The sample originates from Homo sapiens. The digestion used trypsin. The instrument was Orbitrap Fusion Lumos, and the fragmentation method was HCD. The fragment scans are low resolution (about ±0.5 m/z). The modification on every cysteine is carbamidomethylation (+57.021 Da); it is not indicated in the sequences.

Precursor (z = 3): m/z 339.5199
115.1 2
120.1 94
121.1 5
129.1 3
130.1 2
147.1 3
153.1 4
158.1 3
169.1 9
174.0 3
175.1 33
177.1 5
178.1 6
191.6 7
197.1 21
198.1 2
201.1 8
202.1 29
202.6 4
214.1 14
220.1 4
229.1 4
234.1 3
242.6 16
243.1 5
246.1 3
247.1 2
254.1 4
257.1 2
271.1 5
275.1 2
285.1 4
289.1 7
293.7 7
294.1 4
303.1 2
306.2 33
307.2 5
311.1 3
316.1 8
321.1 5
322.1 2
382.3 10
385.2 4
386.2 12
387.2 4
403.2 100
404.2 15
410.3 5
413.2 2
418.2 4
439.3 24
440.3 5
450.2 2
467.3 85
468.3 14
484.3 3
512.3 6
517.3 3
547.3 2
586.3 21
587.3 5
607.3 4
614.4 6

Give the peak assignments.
{"y1 +R": 175.1, "y2 +M": 306.2, "y3 +P": 403.2, "y3 2+": 202.1, "y5 +GF": 607.3, "b2 +GR": 214.1, "b3 +P": 311.1, "b4 +V": 410.3, "b5 +G": 467.3, "b6 +F": 614.4, "y3-NH3": 386.2, "a4": 382.3, "b2-NH3 or b4-NH3 2+": 197.1, "imm(F)": 120.1, "y3-NH3 13C": 387.2, "y3 13C": 404.2, "b5 13C": 468.3}

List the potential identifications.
{"GRPVGFPMR": "99%"}

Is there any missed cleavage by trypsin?
None present.